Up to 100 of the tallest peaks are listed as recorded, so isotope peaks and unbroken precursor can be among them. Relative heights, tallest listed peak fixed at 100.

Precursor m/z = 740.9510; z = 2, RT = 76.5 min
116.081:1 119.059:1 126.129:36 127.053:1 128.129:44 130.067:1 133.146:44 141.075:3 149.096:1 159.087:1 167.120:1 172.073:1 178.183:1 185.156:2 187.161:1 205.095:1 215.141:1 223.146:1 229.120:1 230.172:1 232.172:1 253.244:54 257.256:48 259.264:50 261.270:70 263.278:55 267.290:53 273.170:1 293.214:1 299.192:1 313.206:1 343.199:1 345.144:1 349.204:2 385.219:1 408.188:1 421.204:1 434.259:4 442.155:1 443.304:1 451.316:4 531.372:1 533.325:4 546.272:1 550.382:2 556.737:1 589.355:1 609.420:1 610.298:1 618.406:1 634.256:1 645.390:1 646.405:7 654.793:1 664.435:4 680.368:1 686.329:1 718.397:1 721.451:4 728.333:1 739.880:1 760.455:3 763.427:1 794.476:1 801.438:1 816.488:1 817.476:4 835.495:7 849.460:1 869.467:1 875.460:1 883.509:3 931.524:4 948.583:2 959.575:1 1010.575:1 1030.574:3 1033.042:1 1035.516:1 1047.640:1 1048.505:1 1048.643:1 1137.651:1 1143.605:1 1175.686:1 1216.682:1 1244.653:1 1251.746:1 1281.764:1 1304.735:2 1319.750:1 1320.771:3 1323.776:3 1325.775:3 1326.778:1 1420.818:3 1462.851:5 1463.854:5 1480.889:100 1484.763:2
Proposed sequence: [TMTpro]-EVINGNVK[TMTpro]
Match probability: 0.90
Other possibilities: none close
Calculated monoisotopic mass: 1479.8906 Da
Mass error: -2.1 ppm
Matched intensity: 40%
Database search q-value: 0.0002
Protein: Eukaryotic translation initiation factor 3 subunit G (Eif3g, G3H6E1)
Protein positions: 58-65
Species: Cricetulus griseus
Neutral mass: 1479.887 Da
Residues whose order the peaks leave open: none
Ions assigned: 126.129 reporter ion, 128.129 reporter ion, 133.146 reporter ion, 434.259 b1, 451.316 y1, 533.325 b2, 550.382 y2, 618.406 a3, 646.405 b3, 664.435 y3, 721.451 y4, 760.455 b4, 817.476 b5, 835.495 y5, 931.524 b6, 948.583 y6, 1030.574 b7, 1047.640 y7, 1048.643 y7 isotope, 1480.889 p

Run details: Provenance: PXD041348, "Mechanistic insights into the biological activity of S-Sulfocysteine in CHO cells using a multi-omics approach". The biological source of the sample is Cricetulus griseus. Sample details: run type: fraction series; strain: CHO-K1 GS; material: cells; extract: tryptic peptides, high pH reversed-phase fraction; fraction: fraction 2. Peptides were generated by digestion with trypsin. Acquisition was done on timsTOF Pro.